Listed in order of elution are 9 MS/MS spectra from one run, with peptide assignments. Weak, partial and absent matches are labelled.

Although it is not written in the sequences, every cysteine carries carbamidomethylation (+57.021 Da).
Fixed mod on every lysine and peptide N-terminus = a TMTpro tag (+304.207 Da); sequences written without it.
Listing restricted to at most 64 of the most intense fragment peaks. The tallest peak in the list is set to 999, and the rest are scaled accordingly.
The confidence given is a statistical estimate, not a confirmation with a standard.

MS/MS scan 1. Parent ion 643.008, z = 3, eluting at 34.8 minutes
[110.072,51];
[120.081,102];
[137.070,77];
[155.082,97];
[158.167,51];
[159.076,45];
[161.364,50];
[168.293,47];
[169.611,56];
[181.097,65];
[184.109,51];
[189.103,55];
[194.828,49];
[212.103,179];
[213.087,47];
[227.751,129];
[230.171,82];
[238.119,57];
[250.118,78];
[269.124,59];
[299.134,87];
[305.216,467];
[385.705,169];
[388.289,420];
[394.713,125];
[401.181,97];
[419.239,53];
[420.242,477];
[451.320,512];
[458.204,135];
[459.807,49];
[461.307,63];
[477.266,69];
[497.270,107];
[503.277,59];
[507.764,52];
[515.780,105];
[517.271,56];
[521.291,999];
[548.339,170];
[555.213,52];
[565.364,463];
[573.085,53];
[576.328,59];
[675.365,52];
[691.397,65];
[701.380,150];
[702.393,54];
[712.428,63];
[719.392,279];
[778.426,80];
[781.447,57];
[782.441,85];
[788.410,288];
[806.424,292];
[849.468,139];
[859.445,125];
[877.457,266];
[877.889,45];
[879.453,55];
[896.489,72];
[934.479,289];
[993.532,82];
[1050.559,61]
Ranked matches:
1) DTPTSAGPN(-nh3)SFNK, probability 0.65
Peak labels:
[110.072,51] ?;
[120.081,102] imm(F);
[137.070,77] ?;
[155.082,97] internal-GP;
[158.167,51] ?;
[159.076,45] internal-SA;
[161.364,50] ?;
[168.293,47] ?;
[169.611,56] ?;
[181.097,65] ?;
[184.109,51] ?;
[189.103,55] ?;
[194.828,49] ?;
[212.103,179] ?;
[213.087,47] ?;
[227.751,129] ?;
[230.171,82] ?;
[238.119,57] ?;
[250.118,78] ?;
[269.124,59] ?;
[299.134,87] ?;
[305.216,467] cleaved tag;
[385.705,169] ?;
[388.289,420] ?;
[394.713,125] ?;
[401.181,97] ?;
[419.239,53] ?;
[420.242,477] b1;
[451.320,512] y1;
[458.204,135] ?;
[459.807,49] ?;
[461.307,63] ?;
[477.266,69] ?;
[497.270,107] y6(2+);
[503.277,59] b2-18;
[507.764,52] ?;
[515.780,105] ?;
[517.271,56] y7-17(2+);
[521.291,999] b2;
[548.339,170] y2-17;
[555.213,52] ?;
[565.364,463] y2;
[573.085,53] ?;
[576.328,59] ?;
[675.365,52] ?;
[691.397,65] a4;
[701.380,150] b4-18;
[702.393,54] ?;
[712.428,63] y3;
[719.392,279] b4;
[778.426,80] a5;
[781.447,57] y4-18;
[782.441,85] y4-17;
[788.410,288] b5-18;
[806.424,292] b5;
[849.468,139] a6;
[859.445,125] b6-18;
[877.457,266] b6;
[877.889,45] ?;
[879.453,55] y5-17;
[896.489,72] y5;
[934.479,289] b7;
[993.532,82] y6;
[1050.559,61] y7

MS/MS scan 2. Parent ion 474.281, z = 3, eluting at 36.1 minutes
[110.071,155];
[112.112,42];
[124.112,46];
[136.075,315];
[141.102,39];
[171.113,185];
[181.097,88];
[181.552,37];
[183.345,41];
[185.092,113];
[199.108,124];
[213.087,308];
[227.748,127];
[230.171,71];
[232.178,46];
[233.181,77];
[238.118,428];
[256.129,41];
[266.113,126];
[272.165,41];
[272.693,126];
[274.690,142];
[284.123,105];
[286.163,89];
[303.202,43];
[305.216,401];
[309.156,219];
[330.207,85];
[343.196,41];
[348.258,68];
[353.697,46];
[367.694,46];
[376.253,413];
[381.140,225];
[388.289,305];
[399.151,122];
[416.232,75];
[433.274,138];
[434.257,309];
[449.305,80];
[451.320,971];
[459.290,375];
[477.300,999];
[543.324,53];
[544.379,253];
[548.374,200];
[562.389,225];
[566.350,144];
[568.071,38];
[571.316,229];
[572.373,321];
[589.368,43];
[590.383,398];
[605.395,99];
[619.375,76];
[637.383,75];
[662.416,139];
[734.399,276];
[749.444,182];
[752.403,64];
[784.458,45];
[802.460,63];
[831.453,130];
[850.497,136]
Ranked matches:
1) ATLPD(-h2o)ADK, probability 0.85
Elemental formula: C51[13C]14H107N11[15N]4O19 | Calculated monoisotopic mass: 1419.8219 Da | Intensity explained: 49%
Peak labels:
[110.071,155] ?;
[112.112,42] ?;
[124.112,46] ?;
[136.075,315] ?;
[141.102,39] ?;
[171.113,185] ?;
[181.097,88] ?;
[181.552,37] ?;
[183.345,41] ?;
[185.092,113] ?;
[199.108,124] ?;
[213.087,308] ?;
[227.748,127] ?;
[230.171,71] ?;
[232.178,46] ?;
[233.181,77] ?;
[238.118,428] ?;
[256.129,41] ?;
[266.113,126] internal-PD(-h2o)A;
[272.165,41] ?;
[272.693,126] ?;
[274.690,142] ?;
[284.123,105] ?;
[286.163,89] ?;
[303.202,43] ?;
[305.216,401] cleaved tag;
[309.156,219] ?;
[330.207,85] ?;
[343.196,41] ?;
[348.258,68] a1;
[353.697,46] ?;
[367.694,46] ?;
[376.253,413] b1;
[381.140,225] internal-PD(-h2o)AD;
[388.289,305] ?;
[399.151,122] ?;
[416.232,75] y5(2+);
[433.274,138] ?;
[434.257,309] ?;
[449.305,80] a2;
[451.320,971] y1;
[459.290,375] b2-18;
[477.300,999] b2;
[543.324,53] ?;
[544.379,253] ?;
[548.374,200] ?;
[562.389,225] a3;
[566.350,144] y2;
[568.071,38] ?;
[571.316,229] ?;
[572.373,321] b3-18;
[589.368,43] ?;
[590.383,398] b3;
[605.395,99] ?;
[619.375,76] y3-18;
[637.383,75] y3;
[662.416,139] ?;
[734.399,276] y4;
[749.444,182] ?;
[752.403,64] ?;
[784.458,45] b5;
[802.460,63] ?;
[831.453,130] y5;
[850.497,136] ?

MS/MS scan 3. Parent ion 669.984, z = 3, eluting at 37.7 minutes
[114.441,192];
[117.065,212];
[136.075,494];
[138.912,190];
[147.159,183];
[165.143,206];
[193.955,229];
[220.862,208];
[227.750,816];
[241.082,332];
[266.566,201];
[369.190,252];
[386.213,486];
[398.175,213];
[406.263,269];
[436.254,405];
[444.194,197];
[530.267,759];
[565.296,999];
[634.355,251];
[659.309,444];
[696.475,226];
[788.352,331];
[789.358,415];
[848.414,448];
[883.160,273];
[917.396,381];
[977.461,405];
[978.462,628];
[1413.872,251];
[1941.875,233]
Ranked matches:
1) MEPGEELEEEGSPGGR isolated at M+1, probability 0.99
Elemental formula: C76[13C]7H132N20[15N]2O33S | Calculated monoisotopic mass: 2005.9223 Da | Intensity explained: 56%
Peak labels:
[114.441,192] ?;
[117.065,212] ?;
[136.075,494] ?;
[138.912,190] ?;
[147.159,183] ?;
[165.143,206] ?;
[193.955,229] ?;
[220.862,208] ?;
[227.750,816] ?;
[241.082,332] ?;
[266.566,201] ?;
[369.190,252] y4-17;
[386.213,486] y4;
[398.175,213] ?;
[406.263,269] ?;
[436.254,405] b1;
[444.194,197] ?;
[530.267,759] y6;
[565.296,999] b2;
[634.355,251] a3;
[659.309,444] y7;
[696.475,226] ?;
[788.352,331] y8;
[789.358,415] y8 M+1;
[848.414,448] b5;
[883.160,273] ?;
[917.396,381] y9;
[977.461,405] b6;
[978.462,628] b6 M+1;
[1413.872,251] ?;
[1941.875,233] ?

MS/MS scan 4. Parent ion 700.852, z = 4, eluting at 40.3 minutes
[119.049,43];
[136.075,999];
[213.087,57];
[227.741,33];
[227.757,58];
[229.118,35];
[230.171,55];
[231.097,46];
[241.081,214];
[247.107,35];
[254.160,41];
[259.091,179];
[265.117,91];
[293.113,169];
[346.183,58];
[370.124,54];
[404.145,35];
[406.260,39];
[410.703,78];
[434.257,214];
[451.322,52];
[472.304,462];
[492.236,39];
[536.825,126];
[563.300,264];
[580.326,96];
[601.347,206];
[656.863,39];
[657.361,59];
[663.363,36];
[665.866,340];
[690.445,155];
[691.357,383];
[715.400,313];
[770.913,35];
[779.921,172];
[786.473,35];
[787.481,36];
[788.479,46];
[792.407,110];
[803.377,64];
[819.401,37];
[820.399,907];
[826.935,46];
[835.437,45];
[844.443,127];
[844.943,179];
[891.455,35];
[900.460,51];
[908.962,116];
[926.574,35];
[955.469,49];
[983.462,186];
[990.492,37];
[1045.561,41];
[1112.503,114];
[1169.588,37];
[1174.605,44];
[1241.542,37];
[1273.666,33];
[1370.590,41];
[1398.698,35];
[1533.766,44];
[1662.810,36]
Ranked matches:
1) EEQEYEEEVEEEPRPAAK isolated at M+1, probability 0.99
Elemental formula: C108[13C]14H189N25[15N]4O45 | Calculated monoisotopic mass: 2798.3743 Da | Intensity explained: 85%
Peak labels:
[119.049,43] ?;
[136.075,999] imm(Y);
[213.087,57] ?;
[227.741,33] ?;
[227.757,58] ?;
[229.118,35] internal-EV;
[230.171,55] ?;
[231.097,46] internal-EE-28;
[241.081,214] internal-EE-18;
[247.107,35] ?;
[254.160,41] internal-PR;
[259.091,179] internal-EE;
[265.117,91] internal-EY-28;
[293.113,169] internal-EY;
[346.183,58] ?;
[370.124,54] ?;
[404.145,35] ?;
[406.260,39] a1;
[410.703,78] ?;
[434.257,214] b1;
[451.322,52] y1;
[472.304,462] y6(2+);
[492.236,39] ?;
[536.825,126] y7(2+);
[563.300,264] b2;
[580.326,96] ?;
[601.347,206] y8(2+);
[656.863,39] y9-18(2+);
[657.361,59] y9-18(2+) M+1;
[663.363,36] a3;
[665.866,340] y9(2+);
[690.445,155] y4;
[691.357,383] b3;
[715.400,313] y10(2+);
[770.913,35] y11-18(2+);
[779.921,172] y11(2+);
[786.473,35] ?;
[787.481,36] ?;
[788.479,46] ?;
[792.407,110] a4;
[803.377,64] b4-17;
[819.401,37] ?;
[820.399,907] b4;
[826.935,46] ?;
[835.437,45] y12-18(2+);
[844.443,127] y12(2+);
[844.943,179] y12(2+) M+1;
[891.455,35] ?;
[900.460,51] ?;
[908.962,116] y13(2+);
[926.574,35] y6-17;
[955.469,49] a5;
[983.462,186] b5;
[990.492,37] y14(2+);
[1045.561,41] ?;
[1112.503,114] b6;
[1169.588,37] ?;
[1174.605,44] ?;
[1241.542,37] b7;
[1273.666,33] ?;
[1370.590,41] b8;
[1398.698,35] ?;
[1533.766,44] ?;
[1662.810,36] ?

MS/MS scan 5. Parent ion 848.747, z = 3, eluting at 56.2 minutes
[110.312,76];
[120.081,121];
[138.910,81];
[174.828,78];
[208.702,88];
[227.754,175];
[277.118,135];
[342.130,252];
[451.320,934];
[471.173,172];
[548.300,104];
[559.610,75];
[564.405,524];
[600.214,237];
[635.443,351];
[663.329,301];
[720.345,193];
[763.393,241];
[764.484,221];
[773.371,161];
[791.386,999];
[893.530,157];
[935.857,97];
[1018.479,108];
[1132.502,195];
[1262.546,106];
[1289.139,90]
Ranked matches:
1) NEN(deam)GAPEDEENFEEAIK, probability 0.98
Elemental formula: C96[13C]14H168N22[15N]4O42 | Calculated monoisotopic mass: 2543.2161 Da | Intensity explained: 84%
Peak labels:
[110.312,76] ?;
[120.081,121] imm(F);
[138.910,81] ?;
[174.828,78] ?;
[208.702,88] ?;
[227.754,175] ?;
[277.118,135] internal-FE;
[342.130,252] internal-PED;
[451.320,934] y1;
[471.173,172] internal-PEDE;
[548.300,104] b2;
[559.610,75] ?;
[564.405,524] y2;
[600.214,237] internal-PEDEE;
[635.443,351] y3;
[663.329,301] b3;
[720.345,193] b4;
[763.393,241] a5;
[764.484,221] y4;
[773.371,161] b5-18;
[791.386,999] b5;
[893.530,157] y5;
[935.857,97] ?;
[1018.479,108] ?;
[1132.502,195] b8;
[1262.546,106] ?;
[1289.139,90] ?

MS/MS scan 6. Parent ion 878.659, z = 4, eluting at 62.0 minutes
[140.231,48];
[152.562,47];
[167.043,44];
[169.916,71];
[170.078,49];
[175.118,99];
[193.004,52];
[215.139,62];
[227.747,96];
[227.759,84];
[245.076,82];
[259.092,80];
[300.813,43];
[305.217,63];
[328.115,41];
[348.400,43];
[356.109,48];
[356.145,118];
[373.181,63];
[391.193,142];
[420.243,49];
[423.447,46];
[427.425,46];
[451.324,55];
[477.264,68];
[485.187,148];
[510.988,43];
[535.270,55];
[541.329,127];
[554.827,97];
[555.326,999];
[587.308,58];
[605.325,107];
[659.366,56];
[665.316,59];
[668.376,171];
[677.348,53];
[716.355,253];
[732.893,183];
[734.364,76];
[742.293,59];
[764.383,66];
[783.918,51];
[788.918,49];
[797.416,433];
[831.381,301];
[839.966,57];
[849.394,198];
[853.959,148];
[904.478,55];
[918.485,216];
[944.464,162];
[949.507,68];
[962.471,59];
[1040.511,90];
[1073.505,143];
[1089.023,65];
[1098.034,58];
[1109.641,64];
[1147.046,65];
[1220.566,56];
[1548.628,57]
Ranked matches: unassigned

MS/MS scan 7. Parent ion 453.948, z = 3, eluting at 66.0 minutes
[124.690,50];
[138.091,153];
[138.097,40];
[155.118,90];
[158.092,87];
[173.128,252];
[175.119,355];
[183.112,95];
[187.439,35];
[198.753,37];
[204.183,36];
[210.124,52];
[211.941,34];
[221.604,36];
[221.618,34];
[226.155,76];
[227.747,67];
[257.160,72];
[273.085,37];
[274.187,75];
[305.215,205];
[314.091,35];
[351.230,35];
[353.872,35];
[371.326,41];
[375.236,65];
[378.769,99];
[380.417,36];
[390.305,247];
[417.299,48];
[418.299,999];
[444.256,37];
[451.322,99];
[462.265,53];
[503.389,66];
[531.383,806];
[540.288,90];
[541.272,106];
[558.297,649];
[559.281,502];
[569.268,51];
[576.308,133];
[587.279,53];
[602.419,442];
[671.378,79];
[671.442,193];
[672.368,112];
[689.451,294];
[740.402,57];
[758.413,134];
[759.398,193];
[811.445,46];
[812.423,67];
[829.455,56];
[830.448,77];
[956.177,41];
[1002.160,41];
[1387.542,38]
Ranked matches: unidentified

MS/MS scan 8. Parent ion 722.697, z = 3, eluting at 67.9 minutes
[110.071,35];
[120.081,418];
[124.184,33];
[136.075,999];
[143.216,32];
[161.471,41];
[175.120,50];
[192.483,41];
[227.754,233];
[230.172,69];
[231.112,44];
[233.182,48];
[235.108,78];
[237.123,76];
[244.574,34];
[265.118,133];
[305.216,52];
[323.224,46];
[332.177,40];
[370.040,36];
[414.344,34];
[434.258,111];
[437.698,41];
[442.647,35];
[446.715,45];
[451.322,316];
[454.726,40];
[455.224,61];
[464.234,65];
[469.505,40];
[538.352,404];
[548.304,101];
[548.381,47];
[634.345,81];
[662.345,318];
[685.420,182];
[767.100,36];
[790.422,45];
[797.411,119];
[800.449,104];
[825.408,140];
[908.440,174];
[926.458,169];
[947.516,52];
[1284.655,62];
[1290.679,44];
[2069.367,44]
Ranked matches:
1) ENNYTYEFDFSK isolated at M+1, probability 0.99
Elemental formula: C87[13C]14H143N17[15N]4O31 | Calculated monoisotopic mass: 2164.0610 Da | Intensity explained: 74%
Peak labels:
[110.071,35] ?;
[120.081,418] imm(F);
[124.184,33] ?;
[136.075,999] imm(Y);
[143.216,32] ?;
[161.471,41] ?;
[175.120,50] ?;
[192.483,41] ?;
[227.754,233] ?;
[230.172,69] ?;
[231.112,44] ?;
[233.182,48] ?;
[235.108,78] internal-FS;
[237.123,76] internal-YT-28;
[244.574,34] ?;
[265.118,133] internal-YT;
[305.216,52] cleaved tag;
[323.224,46] ?;
[332.177,40] ?;
[370.040,36] ?;
[414.344,34] ?;
[434.258,111] b1;
[437.698,41] ?;
[442.647,35] ?;
[446.715,45] ?;
[451.322,316] y1;
[454.726,40] ?;
[455.224,61] ?;
[464.234,65] ?;
[469.505,40] ?;
[538.352,404] y2;
[548.304,101] b2;
[548.381,47] ?;
[634.345,81] a3;
[662.345,318] b3;
[685.420,182] y3;
[767.100,36] ?;
[790.422,45] ?;
[797.411,119] a4;
[800.449,104] y4;
[825.408,140] b4;
[908.440,174] b5-18;
[926.458,169] b5;
[947.516,52] y5;
[1284.655,62] ?;
[1290.679,44] ?;
[2069.367,44] ?

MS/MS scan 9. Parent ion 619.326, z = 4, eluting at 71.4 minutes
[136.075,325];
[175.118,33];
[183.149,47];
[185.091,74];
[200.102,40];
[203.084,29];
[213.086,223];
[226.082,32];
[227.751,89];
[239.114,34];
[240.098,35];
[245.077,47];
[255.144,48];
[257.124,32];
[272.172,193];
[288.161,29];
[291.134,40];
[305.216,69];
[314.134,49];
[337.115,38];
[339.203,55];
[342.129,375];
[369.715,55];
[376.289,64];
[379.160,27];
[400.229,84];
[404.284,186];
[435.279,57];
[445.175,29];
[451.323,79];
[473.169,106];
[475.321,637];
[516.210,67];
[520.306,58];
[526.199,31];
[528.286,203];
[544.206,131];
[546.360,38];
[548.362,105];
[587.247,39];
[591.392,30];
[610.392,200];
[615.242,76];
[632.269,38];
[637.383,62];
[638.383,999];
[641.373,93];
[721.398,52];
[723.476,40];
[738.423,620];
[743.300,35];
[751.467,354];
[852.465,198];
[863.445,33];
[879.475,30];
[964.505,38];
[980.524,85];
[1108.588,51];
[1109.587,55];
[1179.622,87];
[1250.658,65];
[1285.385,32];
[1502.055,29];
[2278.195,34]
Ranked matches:
1) VAYIPDEMAAQQNPLQQPR isolated at M+1, probability 0.99
Elemental formula: C102[13C]7H174N28[15N]2O33S | Calculated monoisotopic mass: 2472.2756 Da | Intensity explained: 82%
Peak labels:
[136.075,325] imm(Y);
[175.118,33] y1;
[183.149,47] ?;
[185.091,74] internal-PD-28;
[200.102,40] internal-AQ;
[203.084,29] internal-MA;
[213.086,223] internal-PD;
[226.082,32] ?;
[227.751,89] ?;
[239.114,34] ?;
[240.098,35] ?;
[245.077,47] internal-DE;
[255.144,48] y2-17;
[257.124,32] internal-QQ;
[272.172,193] y2;
[288.161,29] ?;
[291.134,40] ?;
[305.216,69] cleaved tag;
[314.134,49] ?;
[337.115,38] ?;
[339.203,55] internal-PLQ;
[342.129,375] internal-PDE;
[369.715,55] y6(2+);
[376.289,64] a1;
[379.160,27] ?;
[400.229,84] y3;
[404.284,186] b1;
[435.279,57] ?;
[445.175,29] ?;
[451.323,79] ?;
[473.169,106] internal-PDEM;
[475.321,637] b2;
[516.210,67] ?;
[520.306,58] ?;
[526.199,31] ?;
[528.286,203] y4;
[544.206,131] internal-PDEMA;
[546.360,38] ?;
[548.362,105] ?;
[587.247,39] ?;
[591.392,30] ?;
[610.392,200] a3;
[615.242,76] internal-PDEMAA;
[632.269,38] ?;
[637.383,62] ?;
[638.383,999] b3;
[641.373,93] y5;
[721.398,52] y6-17;
[723.476,40] a4;
[738.423,620] y6;
[743.300,35] ?;
[751.467,354] b4;
[852.465,198] y7;
[863.445,33] ?;
[879.475,30] ?;
[964.505,38] ?;
[980.524,85] y8;
[1108.588,51] y9;
[1109.587,55] y9 M+1;
[1179.622,87] y10;
[1250.658,65] y11;
[1285.385,32] ?;
[1502.055,29] ?;
[2278.195,34] ?

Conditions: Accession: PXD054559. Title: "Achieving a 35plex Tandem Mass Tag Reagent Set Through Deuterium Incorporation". Source species: Homo sapiens. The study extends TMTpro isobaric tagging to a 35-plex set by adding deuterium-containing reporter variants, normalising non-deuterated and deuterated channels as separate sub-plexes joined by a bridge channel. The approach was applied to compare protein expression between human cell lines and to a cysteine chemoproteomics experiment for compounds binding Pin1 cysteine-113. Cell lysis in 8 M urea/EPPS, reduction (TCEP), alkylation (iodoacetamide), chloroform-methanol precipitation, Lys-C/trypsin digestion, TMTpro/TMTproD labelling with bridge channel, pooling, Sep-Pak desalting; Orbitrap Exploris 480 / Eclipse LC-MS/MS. Sample conditions: material: cells. Enzyme: trypsin. Peptide fragmentation: HCD.